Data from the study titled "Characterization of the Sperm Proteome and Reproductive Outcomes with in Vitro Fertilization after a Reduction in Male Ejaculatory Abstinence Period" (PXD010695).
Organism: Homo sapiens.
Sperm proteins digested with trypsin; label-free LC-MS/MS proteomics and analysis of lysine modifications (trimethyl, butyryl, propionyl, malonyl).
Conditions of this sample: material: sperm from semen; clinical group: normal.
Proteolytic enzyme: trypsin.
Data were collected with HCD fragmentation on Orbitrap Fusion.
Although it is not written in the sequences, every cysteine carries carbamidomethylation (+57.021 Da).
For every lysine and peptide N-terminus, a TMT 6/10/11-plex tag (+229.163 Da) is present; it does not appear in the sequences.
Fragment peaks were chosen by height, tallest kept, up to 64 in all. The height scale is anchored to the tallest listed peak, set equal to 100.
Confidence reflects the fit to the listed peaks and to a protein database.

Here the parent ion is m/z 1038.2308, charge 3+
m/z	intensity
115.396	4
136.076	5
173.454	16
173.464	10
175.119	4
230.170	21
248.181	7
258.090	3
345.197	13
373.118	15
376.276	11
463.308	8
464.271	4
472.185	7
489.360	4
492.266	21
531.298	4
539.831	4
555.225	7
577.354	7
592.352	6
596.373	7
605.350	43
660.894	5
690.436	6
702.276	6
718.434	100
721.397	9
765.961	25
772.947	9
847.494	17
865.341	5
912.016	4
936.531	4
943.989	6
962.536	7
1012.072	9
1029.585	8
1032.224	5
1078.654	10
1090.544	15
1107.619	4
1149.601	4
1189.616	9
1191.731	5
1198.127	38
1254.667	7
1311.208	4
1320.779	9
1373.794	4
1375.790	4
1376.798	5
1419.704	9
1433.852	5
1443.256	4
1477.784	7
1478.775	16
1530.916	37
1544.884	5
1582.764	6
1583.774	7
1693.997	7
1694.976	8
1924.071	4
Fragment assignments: 718.434 b4, 605.350 b3, 1198.127 y16^2+, 1530.916 y9, 765.961 y9^2+, 230.170 tag ion, 492.266 b2, 847.494 y10^2+, 373.118 internal PCD, 1090.544 b7, 345.197 b1, 376.276 y1, 1078.654 y5, 1320.779 y7, 1189.616 b8, 1012.072 y13^2+, 1419.704 b10, 721.397 y4, 463.308 y2, 962.536 y12^2+, 1254.667 y17^2+, 596.373 y6^2+, 472.185 internal PCDV, 577.354 a3, 1583.774 b11 isotope, 690.436 a4, 702.276 internal PCDVTE, 1582.764 b11, 592.352 y3, 1191.731 y6, 1032.224 precursor-18^3+, 1433.852 y8, 660.894 y7^2+, 136.076 imm Y, 1149.601 y15^2+, 464.271 a2, 539.831 y5^2+, 1311.208 y18^2+, 912.016 y11^2+, 1924.071 y12, 258.090 internal PC
Top candidate: DFILPCDVTEYPIEIKEESK (high, 99%)
Modifications: only the fixed ones; Elemental formula: C133[13C]12H229N26[15N]3O43S; Calculated mass: 3111.6658 Da; Mass error: +1.5 ppm; Bonds covered: 18 of 19; Neutral mass: 3111.671 Da; Stretches of unproven order: C6-D7